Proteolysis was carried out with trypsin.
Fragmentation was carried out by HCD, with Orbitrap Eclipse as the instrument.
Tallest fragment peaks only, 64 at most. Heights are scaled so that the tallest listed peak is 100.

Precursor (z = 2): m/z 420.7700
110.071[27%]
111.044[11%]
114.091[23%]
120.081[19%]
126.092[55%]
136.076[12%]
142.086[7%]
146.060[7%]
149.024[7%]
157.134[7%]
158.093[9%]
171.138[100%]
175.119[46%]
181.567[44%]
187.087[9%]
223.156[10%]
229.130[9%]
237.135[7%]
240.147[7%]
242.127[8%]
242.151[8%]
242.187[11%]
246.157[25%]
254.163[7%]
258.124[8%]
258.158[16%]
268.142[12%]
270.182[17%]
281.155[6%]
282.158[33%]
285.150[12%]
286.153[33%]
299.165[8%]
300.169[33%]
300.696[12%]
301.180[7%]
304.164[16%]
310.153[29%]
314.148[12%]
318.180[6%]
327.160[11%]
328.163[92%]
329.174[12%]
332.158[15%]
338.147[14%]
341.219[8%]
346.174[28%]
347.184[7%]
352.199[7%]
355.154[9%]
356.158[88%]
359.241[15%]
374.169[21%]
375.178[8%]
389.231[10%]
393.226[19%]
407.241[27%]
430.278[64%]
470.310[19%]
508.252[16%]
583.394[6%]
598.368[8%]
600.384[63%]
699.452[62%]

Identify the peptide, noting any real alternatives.
(+42.01)-VVK(+42.01)AIAR [99%]

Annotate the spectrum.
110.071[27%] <?>
111.044[11%] <?>
114.091[23%] <a(1)>
120.081[19%] <?>
126.092[55%] <imm. K(ac)-NH3>
136.076[12%] <?>
142.086[7%] <b(1)>
146.060[7%] <?>
149.024[7%] <?>
157.134[7%] <?>
158.093[9%] <y(1)-NH3>
171.138[100%] <?>
175.119[46%] <y(1)>
181.567[44%] <?>
187.087[9%] <?>
223.156[10%] <?>
229.130[9%] <y(2)-NH3>
237.135[7%] <?>
240.147[7%] <?>
242.127[8%] <?>
242.151[8%] <?>
242.187[11%] <?>
246.157[25%] <y(2)>
254.163[7%] <?>
258.124[8%] <?>
258.158[16%] <?>
268.142[12%] <?>
270.182[17%] <?>
281.155[6%] <?>
282.158[33%] <?>
285.150[12%] <?>
286.153[33%] <?>
299.165[8%] <?>
300.169[33%] <?>
300.696[12%] <y(5)^2>
301.180[7%] <?>
304.164[16%] <?>
310.153[29%] <?>
314.148[12%] <?>
318.180[6%] <?>
327.160[11%] <?>
328.163[92%] <?>
329.174[12%] <?>
332.158[15%] <?>
338.147[14%] <?>
341.219[8%] <int(VK(+42.01)A)>
346.174[28%] <?>
347.184[7%] <?>
352.199[7%] <?>
355.154[9%] <?>
356.158[88%] <?>
359.241[15%] <y(3)>
374.169[21%] <?>
375.178[8%] <?>
389.231[10%] <?>
393.226[19%] <?>
407.241[27%] <?>
430.278[64%] <y(4)>
470.310[19%] <?>
508.252[16%] <?>
583.394[6%] <?>
598.368[8%] <?>
600.384[63%] <y(5)>
699.452[62%] <y(6)>

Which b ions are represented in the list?
b1.